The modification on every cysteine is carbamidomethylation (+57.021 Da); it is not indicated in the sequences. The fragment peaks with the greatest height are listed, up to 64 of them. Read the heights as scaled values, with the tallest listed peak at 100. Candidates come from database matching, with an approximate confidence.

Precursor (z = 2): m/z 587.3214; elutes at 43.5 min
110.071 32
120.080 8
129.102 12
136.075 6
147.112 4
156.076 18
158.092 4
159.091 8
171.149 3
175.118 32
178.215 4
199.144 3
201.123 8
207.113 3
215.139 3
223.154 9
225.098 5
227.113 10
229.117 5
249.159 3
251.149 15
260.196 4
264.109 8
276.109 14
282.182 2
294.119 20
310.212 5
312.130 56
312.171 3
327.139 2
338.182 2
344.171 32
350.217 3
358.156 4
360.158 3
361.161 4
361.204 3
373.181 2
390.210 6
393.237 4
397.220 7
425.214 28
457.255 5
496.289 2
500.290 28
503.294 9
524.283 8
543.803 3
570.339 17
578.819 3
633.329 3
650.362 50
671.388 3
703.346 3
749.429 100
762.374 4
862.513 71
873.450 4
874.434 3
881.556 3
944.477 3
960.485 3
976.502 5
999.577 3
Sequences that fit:
1) SSHLVFINTR (0.99)
Modified residues: none | Theoretical neutral mass: 1172.6302 Da | Error: -1.7 ppm | Intensity explained: 68% | From protein: Collectin-12 (COLEC12, Q5KU26) | Order not fixed by the main ion series: N8-T9
Ion assignments:
110.071 32 imm(H)
120.080 8 imm(F)
129.102 12 ?
136.075 6 ?
147.112 4 ?
156.076 18 ?
158.092 4 y1-NH3
159.091 8 ?
171.149 3 ?
175.118 32 y1
178.215 4 ?
199.144 3 ?
201.123 8 ?
207.113 3 ?
215.139 3 ?
223.154 9 int HL-CO
225.098 5 int SH
227.113 10 ?
229.117 5 ?
249.159 3 ?
251.149 15 int HL
260.196 4 ?
264.109 8 ?
276.109 14 ?
282.182 2 ?
294.119 20 b3-H2O
310.212 5 ?
312.130 56 b3
312.171 3 ?
327.139 2 ?
338.182 2 int SHL
344.171 32 ?
350.217 3 int HLV
358.156 4 ?
360.158 3 ?
361.161 4 ?
361.204 3 ?
373.181 2 y3-NH3
390.210 6 y3
393.237 4 ?
397.220 7 a4
425.214 28 b4
457.255 5 ?
496.289 2 a5
500.290 28 y8++
503.294 9 y4
524.283 8 b5
543.803 3 y9++
570.339 17 ?
578.819 3 ?
633.329 3 y5-NH3
650.362 50 y5
671.388 3 ?
703.346 3 ?
749.429 100 y6
762.374 4 ?
862.513 71 y7
873.450 4 ?
874.434 3 ?
881.556 3 ?
944.477 3 ?
960.485 3 ?
976.502 5 ?
999.577 3 y8

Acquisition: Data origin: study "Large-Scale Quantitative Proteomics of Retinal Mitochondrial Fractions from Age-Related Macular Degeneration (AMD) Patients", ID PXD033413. The biological material was derived from Homo sapiens. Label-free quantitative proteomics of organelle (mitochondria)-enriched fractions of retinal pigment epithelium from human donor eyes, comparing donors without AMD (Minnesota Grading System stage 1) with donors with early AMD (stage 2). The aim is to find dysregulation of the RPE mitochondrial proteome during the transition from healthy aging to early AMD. The proteins underwent trypsin digestion. Recorded on Orbitrap Fusion Lumos.